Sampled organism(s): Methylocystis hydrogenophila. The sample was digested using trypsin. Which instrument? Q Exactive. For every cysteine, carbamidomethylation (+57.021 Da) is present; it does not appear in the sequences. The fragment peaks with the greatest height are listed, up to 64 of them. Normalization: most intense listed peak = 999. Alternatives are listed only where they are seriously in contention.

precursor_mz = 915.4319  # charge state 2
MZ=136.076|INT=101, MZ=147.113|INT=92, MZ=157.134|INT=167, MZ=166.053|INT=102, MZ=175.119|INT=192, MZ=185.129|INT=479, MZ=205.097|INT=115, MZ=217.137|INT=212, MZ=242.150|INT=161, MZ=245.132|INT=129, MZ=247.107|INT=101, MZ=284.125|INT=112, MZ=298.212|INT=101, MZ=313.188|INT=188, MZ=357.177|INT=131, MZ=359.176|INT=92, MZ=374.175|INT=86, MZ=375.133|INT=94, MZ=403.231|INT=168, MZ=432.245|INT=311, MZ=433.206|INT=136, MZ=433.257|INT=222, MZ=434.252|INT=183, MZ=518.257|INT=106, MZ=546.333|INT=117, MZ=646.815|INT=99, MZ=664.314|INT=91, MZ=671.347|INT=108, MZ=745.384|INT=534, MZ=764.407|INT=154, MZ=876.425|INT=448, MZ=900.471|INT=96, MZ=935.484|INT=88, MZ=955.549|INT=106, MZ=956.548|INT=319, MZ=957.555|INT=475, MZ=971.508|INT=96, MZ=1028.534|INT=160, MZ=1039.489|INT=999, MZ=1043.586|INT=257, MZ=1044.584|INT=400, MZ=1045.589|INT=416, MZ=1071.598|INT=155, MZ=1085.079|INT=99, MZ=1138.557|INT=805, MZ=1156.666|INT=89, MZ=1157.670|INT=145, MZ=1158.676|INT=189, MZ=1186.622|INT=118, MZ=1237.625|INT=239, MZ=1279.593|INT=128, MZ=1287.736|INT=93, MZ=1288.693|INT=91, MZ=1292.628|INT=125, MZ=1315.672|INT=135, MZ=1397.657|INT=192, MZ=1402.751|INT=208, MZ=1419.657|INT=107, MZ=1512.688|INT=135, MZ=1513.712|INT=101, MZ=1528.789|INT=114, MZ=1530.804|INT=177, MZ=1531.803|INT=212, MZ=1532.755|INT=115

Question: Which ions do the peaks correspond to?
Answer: 175.119 = y1, 403.231 = y3, 518.257 = y4, 745.384 = y7, 876.425 = y8, 1039.489 = y9, 1138.557 = y10, 1237.625 = y11, 1397.657 = y12, 1512.688 = y13, 205.097 = b2, 433.206 = b4, 359.176 = int(CVV), 375.133 = int(DCV), 136.076 = imm. Y

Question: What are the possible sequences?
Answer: FGLDCVVYMGAVDVER 99%

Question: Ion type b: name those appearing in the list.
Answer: b2 and b4.

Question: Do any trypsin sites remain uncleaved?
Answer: Zero missed sites.